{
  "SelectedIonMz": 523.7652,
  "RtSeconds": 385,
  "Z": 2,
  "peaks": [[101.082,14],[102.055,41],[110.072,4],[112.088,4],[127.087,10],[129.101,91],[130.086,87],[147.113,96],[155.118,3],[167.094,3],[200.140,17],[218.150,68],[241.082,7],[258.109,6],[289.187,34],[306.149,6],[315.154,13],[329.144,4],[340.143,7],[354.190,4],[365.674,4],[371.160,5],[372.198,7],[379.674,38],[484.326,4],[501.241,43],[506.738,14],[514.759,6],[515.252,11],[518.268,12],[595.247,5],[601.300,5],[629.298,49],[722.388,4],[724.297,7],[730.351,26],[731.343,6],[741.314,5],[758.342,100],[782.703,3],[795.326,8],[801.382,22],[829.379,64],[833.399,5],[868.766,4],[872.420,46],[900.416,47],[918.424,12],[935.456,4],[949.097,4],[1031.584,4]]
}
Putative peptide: [+57.0215]-RGTEQEAAK (moderate, 70%); alternatively something unlisted (very weak, 30%)
Observed mass: 1045.516 Da
Peak assignments: 102.055 = immonium E | 112.088 = immonium R-NH3 | 129.101 = y1-H2O+ | 130.086 = y1-NH3+ | 147.113 = y1+ | 200.140 = y2-H2O+ | 218.150 = y2+ | 258.109 = EQ internal | 289.187 = y3+ | 306.149 = b5-H2O++ | 315.154 = b5++ | 329.144 = QEA internal | 354.190 = b3-H2O+ | 371.160 = b6-NH3++ | 372.198 = b3+ | 379.674 = b6++ | 501.241 = b4+ | 514.759 = p-H2O++ | 515.252 = p-NH3++ | 601.300 = a5+ | 629.298 = b5+ | 730.351 = a6+ | 741.314 = b6-NH3+ | 758.342 = b6+ | 801.382 = a7+ | 829.379 = b7+ | 833.399 = y8+ | 872.420 = a8+ | 900.416 = b8+

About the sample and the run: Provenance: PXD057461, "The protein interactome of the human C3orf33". The sample is from Homo sapiens. Experimental condition: strain: U2OS; material: cells; genotype: stable expression of 3xFlag-tagged C3orf33; treatment: anti-Flag affinity purification; medium: DMEM high glucose with 10% FBS; extract: anti-Flag bead eluate (3xFlag peptide competition). For digestion, trypsin was used. Measured on Q Exactive.